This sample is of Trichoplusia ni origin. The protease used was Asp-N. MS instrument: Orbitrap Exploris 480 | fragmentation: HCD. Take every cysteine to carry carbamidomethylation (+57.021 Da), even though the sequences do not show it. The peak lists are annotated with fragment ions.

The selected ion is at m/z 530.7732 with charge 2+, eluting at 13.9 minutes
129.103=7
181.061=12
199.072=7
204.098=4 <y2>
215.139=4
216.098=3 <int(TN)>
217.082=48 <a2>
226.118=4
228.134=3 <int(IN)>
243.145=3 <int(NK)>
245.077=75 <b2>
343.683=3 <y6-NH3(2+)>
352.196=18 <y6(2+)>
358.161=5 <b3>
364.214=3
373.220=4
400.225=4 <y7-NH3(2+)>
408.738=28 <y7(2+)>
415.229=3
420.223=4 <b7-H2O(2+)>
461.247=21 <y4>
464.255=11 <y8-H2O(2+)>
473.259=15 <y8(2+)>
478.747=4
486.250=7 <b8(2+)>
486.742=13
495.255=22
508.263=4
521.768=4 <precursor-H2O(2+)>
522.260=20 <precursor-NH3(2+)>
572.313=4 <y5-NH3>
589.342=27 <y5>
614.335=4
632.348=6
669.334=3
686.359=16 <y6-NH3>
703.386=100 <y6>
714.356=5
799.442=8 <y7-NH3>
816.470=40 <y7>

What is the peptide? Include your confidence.
DEINKRTNA, 99%